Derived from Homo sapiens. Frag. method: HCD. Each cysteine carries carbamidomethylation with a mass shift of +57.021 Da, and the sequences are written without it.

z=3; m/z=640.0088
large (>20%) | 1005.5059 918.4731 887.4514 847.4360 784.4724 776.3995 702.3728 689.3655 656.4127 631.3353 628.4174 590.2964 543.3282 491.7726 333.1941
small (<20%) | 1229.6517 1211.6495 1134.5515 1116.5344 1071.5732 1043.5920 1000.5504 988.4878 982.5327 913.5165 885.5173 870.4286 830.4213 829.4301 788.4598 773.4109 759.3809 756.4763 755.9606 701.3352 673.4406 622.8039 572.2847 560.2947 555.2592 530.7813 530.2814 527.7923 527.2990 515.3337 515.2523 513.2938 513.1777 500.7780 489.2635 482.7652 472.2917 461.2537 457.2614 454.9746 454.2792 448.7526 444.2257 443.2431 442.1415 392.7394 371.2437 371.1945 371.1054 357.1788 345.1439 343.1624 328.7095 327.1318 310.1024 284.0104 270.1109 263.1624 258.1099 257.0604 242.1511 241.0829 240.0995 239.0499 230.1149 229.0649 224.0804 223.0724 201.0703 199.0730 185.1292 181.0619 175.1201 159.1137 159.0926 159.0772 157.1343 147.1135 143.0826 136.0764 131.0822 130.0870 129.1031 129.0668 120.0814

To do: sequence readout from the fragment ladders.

Precursor m/z 640.0088 at 3+ works out to 1917.005 Da neutral mass.

y series, C-terminal end first, starting from the mass of water plus a proton (19.018):
y1 147.1135: +128.0957 = K
y2 333.1941: +186.0806 = W
y3 461.2537: +128.0596 = Q
y4 590.2964: +129.0427 = E
y5 689.3655: +99.0691 = V
y6 776.3995: +87.0340 = S
y7 847.4360: +71.0365 = A
y8 918.4731: +71.0371 = A
y9 1005.5059: +87.0328 = S
y10 1134.5515: +129.0456 = E
Last y -> MH+ (whole peptide): 783.46 = an unresolved gap

Series: b; read from: N-terminus; start: a proton (1.007):
b? 371.2437: +370.2364 = an unresolved gap
b? 472.2917: +101.0480 = T
b? 543.3282: +71.0365 = A
b? 656.4127: +113.0845 = L/I
b? 784.4724: +128.0597 = Q
b? 913.5165: +129.0441 = E
b? 1000.5504: +87.0339 = S
b? 1229.6517: +229.1013 = possibly Q + T

These steps get as far as <gap 370.2364>TALQESAASVEQWK, leaving the gaps open. Each L may be isoleucine.

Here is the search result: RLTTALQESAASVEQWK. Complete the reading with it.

- RLT: calculated 370.233, observed 370.2364
Whole peptide: calculated 1916.996 Da, measured 1917.005.

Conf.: almost certain, 99%
Identified fragments: 543.3282 is b5, 656.4127 is b6, 847.4360 is y7, 776.3995 is y6, 784.4724 is b7, 590.2964 is y4, 1005.5059 is y9, 918.4731 is y8, 333.1941 is y2, 689.3655 is y5, 628.4174 is a6, 491.7726 is b9-H2O++, 258.1099 is internal QE, 328.7095 is b6++, 913.5165 is b8, 457.2614 is b8++, 1134.5515 is y10, 392.7394 is b7++, 982.5327 is b9-H2O, 444.2257 is y3-NH3, 461.2537 is y3, 327.1318 is internal QES-H2O, 147.1135 is y1, 242.1511 is internal LQ, 515.3337 is a5, 443.2431 is y3-H2O, 572.2847 is y4-H2O, 240.0995 is internal QE-H2O, 472.2917 is b4, 159.0772 is internal SA, 756.4763 is a7, 500.7780 is b9++, 129.1031 is y1-H2O, 1116.5344 is y10-H2O, 885.5173 is a8, 1000.5504 is b9, 159.0926 is immonium W, 143.0826 is internal AA, 622.8039 is y11-H2O++, 829.4301 is y7-H2O, 131.0822 is internal SA-CO, 130.0870 is y1-NH3, 185.1292 is internal AL, 157.1343 is internal AL-CO, 1211.6495 is b12-H2O, 230.1149 is internal SAA, 263.1624 is b5-H2O++, 357.1788 is internal VEQ, 371.1945 is internal LQE, 454.2792 is b4-H2O, 371.2437 is b3, 448.7526 is b8-NH3++, 345.1439 is internal QES, 1229.6517 is b12, 988.4878 is y9-NH3